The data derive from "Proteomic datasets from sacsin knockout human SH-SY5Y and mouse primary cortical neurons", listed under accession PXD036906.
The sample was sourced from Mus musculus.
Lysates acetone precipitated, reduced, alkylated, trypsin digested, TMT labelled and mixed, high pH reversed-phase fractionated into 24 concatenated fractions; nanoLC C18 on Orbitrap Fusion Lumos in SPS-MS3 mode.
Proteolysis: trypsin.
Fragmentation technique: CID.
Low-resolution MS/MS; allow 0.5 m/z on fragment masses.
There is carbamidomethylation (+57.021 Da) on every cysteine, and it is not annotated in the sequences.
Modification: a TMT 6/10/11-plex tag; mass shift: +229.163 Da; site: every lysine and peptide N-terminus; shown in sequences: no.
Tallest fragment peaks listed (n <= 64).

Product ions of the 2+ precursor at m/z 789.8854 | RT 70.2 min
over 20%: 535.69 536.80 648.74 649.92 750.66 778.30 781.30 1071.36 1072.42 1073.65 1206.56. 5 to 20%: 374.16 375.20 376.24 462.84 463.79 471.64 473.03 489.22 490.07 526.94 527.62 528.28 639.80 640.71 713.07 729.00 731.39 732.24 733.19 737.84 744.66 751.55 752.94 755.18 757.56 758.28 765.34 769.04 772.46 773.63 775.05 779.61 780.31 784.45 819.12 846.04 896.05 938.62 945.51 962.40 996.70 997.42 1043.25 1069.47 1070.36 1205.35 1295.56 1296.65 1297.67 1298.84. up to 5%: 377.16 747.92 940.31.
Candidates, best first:
  SIECLEEDAQR [0.60]
Identified fragments: 374.16: y3, 489.22: y4